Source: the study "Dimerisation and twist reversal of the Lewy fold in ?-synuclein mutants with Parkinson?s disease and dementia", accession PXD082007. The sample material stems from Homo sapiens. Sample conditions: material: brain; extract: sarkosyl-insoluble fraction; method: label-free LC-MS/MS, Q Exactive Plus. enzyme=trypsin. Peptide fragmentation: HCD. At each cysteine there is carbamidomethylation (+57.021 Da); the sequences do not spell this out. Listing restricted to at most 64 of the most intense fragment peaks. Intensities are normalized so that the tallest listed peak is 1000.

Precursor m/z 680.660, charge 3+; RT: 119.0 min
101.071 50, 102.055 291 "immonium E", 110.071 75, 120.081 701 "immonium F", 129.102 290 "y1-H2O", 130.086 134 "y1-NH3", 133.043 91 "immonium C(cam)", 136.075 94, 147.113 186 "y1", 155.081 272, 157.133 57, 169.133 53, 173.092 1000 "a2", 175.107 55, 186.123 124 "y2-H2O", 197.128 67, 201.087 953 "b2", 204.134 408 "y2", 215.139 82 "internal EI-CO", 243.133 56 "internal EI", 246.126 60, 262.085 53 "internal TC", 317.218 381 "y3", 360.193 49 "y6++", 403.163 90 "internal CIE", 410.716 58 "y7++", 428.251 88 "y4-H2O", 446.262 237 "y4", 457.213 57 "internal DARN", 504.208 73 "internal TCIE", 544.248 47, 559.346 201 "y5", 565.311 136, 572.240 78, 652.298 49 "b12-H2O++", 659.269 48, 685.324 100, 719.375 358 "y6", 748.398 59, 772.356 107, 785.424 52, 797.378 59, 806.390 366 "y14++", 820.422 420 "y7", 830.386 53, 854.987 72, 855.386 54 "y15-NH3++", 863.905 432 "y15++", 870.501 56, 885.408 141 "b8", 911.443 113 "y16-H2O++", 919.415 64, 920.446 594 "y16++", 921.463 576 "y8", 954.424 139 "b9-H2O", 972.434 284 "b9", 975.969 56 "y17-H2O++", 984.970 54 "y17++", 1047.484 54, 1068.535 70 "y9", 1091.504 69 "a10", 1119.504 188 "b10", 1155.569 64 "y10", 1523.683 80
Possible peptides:
1. AEIDARNDSFTTCIELGK: 99%
Modifications: only the fixed ones
Calculated mass: 2038.9630 Da
Bond coverage: 14 of 17
Species: Homo sapiens
Residues whose order the peaks leave open: A5-D8